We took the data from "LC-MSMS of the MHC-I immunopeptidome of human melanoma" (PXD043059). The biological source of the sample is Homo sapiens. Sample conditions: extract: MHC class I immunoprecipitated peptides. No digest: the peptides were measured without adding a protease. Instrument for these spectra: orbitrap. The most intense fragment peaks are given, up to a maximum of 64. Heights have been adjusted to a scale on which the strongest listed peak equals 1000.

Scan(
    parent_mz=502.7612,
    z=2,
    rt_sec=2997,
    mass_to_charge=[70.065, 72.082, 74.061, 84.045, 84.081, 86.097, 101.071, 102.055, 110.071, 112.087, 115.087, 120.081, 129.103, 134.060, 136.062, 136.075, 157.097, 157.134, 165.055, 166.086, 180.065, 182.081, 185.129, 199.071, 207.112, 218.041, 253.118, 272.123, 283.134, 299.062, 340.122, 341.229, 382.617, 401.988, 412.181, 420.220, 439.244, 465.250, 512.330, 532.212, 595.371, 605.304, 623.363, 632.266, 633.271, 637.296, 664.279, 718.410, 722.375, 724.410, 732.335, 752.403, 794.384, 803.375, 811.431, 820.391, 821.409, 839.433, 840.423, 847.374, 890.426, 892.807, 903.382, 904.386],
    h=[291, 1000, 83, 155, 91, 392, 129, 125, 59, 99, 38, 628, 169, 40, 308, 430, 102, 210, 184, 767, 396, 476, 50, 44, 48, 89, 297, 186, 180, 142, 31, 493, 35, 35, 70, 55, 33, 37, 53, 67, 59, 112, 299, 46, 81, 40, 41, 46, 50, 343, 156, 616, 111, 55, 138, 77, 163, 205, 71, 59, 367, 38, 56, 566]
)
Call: ALRPGQESF (confidence 98%)
PTMs: none
Calculated mass: 1003.5087 Da
Intensity explained: 46%
Cleavages seen: 5 of 8
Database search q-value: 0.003
Stretches of unproven order: A1-L2, P4-Q6
Fragment assignments:
166.09: y1
253.12: y2
820.39: y7
185.13: b2
341.23: b3
623.36: b6
752.40: b7
839.43: b8
420.22: b8^2
803.38: y7-17
157.13: a2
595.37: a6
724.41: a7
412.18: int. PGQE
439.24: int. RPGQ
70.07: P immonium
84.05: E-18 immonium
86.10: L/I immonium
101.07: Q immonium
102.06: E immonium
112.09: R-17 immonium
120.08: F immonium